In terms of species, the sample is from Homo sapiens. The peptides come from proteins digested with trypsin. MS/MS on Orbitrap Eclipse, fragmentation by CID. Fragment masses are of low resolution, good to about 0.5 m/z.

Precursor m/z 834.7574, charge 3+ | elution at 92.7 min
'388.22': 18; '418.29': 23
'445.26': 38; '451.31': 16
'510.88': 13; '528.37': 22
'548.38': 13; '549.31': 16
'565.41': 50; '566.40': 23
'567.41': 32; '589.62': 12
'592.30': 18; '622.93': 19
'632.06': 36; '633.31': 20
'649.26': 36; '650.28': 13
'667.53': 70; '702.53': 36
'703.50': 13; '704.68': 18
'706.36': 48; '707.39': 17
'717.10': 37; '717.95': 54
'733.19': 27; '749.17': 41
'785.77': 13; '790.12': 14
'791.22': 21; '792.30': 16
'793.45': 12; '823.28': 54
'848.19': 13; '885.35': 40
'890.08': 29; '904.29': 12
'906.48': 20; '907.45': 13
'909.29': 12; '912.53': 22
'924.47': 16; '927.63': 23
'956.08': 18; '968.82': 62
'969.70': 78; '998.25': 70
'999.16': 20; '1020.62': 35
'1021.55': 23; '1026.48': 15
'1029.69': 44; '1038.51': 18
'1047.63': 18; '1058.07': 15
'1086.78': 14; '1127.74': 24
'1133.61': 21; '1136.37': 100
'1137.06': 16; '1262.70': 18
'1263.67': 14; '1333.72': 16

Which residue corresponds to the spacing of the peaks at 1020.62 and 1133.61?
The step is 112.99; leucine or isoleucine (L/I) has residue mass 113.08 and matches it.

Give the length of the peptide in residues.
Residues: 24.

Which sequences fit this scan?
[TMTpro]-IGGGIGFGGLEAMNSMGGFGGVGR
Confidence: confident
Could also be: -

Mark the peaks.
y4 = 388.22, y5 +G = 445.26, y6 +F = 592.30, y7 +G = 649.26, y8 +G = 706.36, y10 +SM = 924.47, y11 +N = 1038.51, b1 +[TMTpro]-I = 418.29, b5 = 702.53, b9 = 1020.62, b10 +L = 1133.61, b11 +E = 1262.70, b12 +A = 1333.72, b12^2 = 667.53, b17^2 = 927.63, b18^2 +G = 956.08, b19^2 +F = 1029.69, b20^2 +G = 1058.07, b21^2 +G = 1086.78, b22^2 +V = 1136.37, b16-18^2 = 890.08, b14^2 or y17-18^2 = 790.12, b7 or y10-18 = 906.48, y7 13C = 650.28, b5 13C = 703.50, y8 13C = 707.39, b9 13C = 1021.55, b11 13C = 1263.67

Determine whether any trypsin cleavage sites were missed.
None present.

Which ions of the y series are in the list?
y4, y5, y6, y7, y8, y10 and y11.

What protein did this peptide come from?
Myelin expression factor 2 (MYEF2, Q9P2K5), residues 377 to 400.